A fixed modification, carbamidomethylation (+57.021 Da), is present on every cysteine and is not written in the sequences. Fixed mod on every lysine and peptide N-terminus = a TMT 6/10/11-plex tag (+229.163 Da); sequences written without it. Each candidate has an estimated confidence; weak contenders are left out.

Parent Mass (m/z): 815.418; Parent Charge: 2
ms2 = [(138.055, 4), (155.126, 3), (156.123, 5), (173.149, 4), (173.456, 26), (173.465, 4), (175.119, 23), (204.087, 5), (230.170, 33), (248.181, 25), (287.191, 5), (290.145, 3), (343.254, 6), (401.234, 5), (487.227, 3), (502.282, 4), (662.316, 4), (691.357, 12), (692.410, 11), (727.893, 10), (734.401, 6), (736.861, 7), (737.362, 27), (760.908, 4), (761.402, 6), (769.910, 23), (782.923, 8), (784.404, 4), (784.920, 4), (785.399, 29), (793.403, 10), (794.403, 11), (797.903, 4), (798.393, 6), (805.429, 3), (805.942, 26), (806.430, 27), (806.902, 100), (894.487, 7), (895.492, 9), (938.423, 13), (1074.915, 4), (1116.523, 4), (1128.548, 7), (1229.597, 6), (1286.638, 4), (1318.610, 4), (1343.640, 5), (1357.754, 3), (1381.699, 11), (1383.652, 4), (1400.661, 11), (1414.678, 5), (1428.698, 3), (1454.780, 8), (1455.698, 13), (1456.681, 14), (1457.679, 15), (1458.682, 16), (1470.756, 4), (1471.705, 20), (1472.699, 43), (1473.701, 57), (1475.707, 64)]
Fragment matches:
* 806.90 = precursor-17(2+)
* 230.17 = intact tag
* 175.12 = y1
* 938.42 = b6
* 794.40 = int. FECK
* 692.41 = y3
* 1128.55 = y6
* 1229.60 = y7
* 1343.64 = y8
* 401.23 = b2
* 287.19 = b1
* 502.28 = b3
* 662.32 = b4
Assignment: GNTCFECKR
Conf.: 0.99
Elemental formula: C62[13C]8H114N18[15N]2O20S2 | Calculated mass: 1628.8169 Da | Bonds covered: 6 of 8 | Measured neutral mass: 1628.821 Da | Stretches of unproven order: F5-E6, C7-K8

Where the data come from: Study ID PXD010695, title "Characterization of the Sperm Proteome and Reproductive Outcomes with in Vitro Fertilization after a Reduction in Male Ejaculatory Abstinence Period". Taxon: Homo sapiens. Sample conditions: material: sperm from semen; clinical group: normal. The proteins were cleaved with trypsin. Fragmentation was carried out by HCD, with Orbitrap Fusion as the instrument.